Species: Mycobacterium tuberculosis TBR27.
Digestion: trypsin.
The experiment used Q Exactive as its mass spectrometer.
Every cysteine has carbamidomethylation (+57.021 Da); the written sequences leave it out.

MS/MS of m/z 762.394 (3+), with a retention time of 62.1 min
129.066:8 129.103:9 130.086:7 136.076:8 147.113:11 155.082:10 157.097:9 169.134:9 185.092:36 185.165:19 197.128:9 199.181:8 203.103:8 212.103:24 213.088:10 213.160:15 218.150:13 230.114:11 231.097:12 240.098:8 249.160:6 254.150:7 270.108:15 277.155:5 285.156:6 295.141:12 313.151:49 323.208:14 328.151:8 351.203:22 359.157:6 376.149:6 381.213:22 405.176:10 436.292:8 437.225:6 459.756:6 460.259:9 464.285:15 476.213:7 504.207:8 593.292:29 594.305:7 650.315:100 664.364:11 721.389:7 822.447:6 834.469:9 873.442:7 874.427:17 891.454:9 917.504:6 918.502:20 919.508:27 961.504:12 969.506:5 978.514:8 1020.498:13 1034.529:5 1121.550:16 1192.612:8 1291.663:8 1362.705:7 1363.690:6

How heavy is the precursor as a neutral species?
The neutral mass is 2284.160 Da, from (m/z − 1.00728) × 3.

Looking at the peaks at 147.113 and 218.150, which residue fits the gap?
The gap equals 71.037 and corresponds to alanine (A), which has a residue mass of 71.037.

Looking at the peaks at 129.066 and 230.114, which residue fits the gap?
For a gap of 101.048, the match is threonine (T), with residue mass 101.048.

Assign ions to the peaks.
650.315 y(6); 313.151 b(4)-H2O; 185.092 internal PD-CO; 593.292 y(5); 212.103 b(3)-H2O; 381.213 y(3); 351.203 internal PGPV; 185.165 internal VL-CO; 874.427 y(8)-NH3; 1121.550 y(10); 213.160 internal VL; 464.285 internal PGPVL; 270.108 internal GPD; 218.150 y(2); 1020.498 y(9); 231.097 internal TE; 147.113 y(1); 230.114 b(3); 213.088 internal PD; 155.082 internal PG; 169.134 internal PV-CO; 891.454 y(8); 129.103 y(1)-H2O; 197.128 internal PV; 203.103 internal TT; 136.076 imm. Y; 129.066 b(2); 1291.663 y(12); 873.442 y(8)-H2O; 1362.705 y(13); 130.086 y(1)-NH3; 254.150 internal GPV; 594.305 y(5) 13C; 437.225 y(8)-H2O++; 359.157 internal TEQ; 1363.690 y(13) 13C; 376.149 internal PDY; 969.506 y(19)-NH3++

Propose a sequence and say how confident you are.
GATTPGPVLEAGLTEQLGPDYAK, 99%

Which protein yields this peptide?
Esterase (lipO, A0A655I1V3), residues 96 to 118.

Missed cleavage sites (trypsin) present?
There are none.

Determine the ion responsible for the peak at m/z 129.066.
m/z 129.066 is identified as b(2), representing the first 2 residues (GA), charge 1+.